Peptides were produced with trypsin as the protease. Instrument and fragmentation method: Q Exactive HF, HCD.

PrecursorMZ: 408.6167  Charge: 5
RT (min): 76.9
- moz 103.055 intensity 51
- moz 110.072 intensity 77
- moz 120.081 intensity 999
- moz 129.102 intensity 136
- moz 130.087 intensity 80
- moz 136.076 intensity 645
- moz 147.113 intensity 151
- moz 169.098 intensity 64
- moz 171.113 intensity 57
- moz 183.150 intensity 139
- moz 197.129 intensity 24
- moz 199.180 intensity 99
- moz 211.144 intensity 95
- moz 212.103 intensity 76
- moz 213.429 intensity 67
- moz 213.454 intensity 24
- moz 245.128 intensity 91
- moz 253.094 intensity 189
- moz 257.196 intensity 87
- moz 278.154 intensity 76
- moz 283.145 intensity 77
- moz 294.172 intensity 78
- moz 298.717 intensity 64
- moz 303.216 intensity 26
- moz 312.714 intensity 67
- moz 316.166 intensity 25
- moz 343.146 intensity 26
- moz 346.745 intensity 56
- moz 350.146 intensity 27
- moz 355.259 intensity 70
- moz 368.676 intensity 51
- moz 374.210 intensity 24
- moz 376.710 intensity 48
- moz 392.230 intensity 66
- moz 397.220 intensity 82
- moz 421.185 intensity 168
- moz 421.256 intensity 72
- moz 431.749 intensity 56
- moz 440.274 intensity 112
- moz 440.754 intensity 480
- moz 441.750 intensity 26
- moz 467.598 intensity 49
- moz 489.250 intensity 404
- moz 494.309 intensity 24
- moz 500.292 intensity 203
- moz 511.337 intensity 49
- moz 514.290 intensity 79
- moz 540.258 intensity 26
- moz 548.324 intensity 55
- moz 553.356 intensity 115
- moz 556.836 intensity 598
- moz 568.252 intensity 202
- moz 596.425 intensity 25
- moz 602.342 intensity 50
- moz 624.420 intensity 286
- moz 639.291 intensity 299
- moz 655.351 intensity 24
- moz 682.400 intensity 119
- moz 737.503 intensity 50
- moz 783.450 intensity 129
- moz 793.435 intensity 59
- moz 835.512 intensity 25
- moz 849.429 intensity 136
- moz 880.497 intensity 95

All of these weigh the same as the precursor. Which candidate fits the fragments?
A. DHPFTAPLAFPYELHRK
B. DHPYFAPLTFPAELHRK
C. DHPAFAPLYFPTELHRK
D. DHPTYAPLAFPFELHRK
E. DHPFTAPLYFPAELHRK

C fits best.

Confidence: 0.99
Peaks accounted for: 120.081 imm(F), 136.076 imm(Y), 440.754 y7++, 639.291 b6, 568.252 b5, 253.094 b2, 421.185 b4, 147.113 y1, 183.150 int PL-CO, 849.429 b8, 129.102 y1-H2O, 783.450 y6, 682.400 y5, 553.356 y4, 440.274 y3, 211.144 int PL, 880.497 y7, 245.128 int FP, 130.087 y1-NH3, 514.290 y8++, 294.172 y7+++, 110.072 imm(H), 392.230 y6++, 169.098 int PA, 431.749 y7-H2O++, 368.676 b7++, 467.598 y11+++, 350.146 b3, 303.216 y2, 540.258 a5, 316.166 int PAF, 374.210 int PLY